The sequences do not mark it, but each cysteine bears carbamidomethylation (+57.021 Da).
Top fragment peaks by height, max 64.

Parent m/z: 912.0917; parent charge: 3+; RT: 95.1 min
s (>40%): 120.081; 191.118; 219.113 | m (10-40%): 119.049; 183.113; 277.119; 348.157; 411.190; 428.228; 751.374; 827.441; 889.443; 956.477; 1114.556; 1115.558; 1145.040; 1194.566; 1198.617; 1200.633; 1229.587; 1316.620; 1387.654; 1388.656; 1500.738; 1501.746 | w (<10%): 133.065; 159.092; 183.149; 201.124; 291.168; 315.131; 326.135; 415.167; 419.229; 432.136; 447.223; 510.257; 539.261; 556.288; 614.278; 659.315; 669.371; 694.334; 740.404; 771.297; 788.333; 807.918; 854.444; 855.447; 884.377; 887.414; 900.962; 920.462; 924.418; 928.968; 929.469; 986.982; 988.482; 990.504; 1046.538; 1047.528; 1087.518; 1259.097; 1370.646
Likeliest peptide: AFEVDSNDGWLLASDGTESALQHGSK
How sure: 0.99
Also possible: nothing close
Monoisotopic mass: 2733.2518 Da; Precursor error: +0.5 ppm; Explained intensity: 68%; From protein: Coenzyme A biosynthesis bifunctional protein CoaBC (coaBC, P9WNZ1); Species: Mycobacterium tuberculosis
Assignments: 120.081 is imm(F) | 159.092 is imm(W) | 191.118 is a2 | 219.113 is b2 | 277.119 is FE internal | 291.168 is y3 | 348.157 is b3 | 419.229 is a4 | 428.228 is y4 | 432.136 is DSND internal | 447.223 is b4 | 539.261 is y5-17 | 556.288 is y5 | 669.371 is y6 | 694.334 is y14(2+) | 740.404 is y7 | 827.441 is y8 | 920.462 is y18-17(2+) | 928.968 is y18(2+) | 929.469 is y18(2+) M+1 | 956.477 is y9 | 1114.556 is y11 | 1115.558 is y11 M+1 | 1229.587 is y12 | 1316.620 is y13 | 1370.646 is y14-17 | 1387.654 is y14 | 1388.656 is y14 M+1 | 1500.738 is y15 | 1501.746 is y15 M+1

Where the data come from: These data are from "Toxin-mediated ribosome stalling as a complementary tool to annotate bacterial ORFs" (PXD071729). Derived from Mycobacterium tuberculosis H37Rv. The digest was prepared with trypsin. Mass spectrometer used: Orbitrap Eclipse.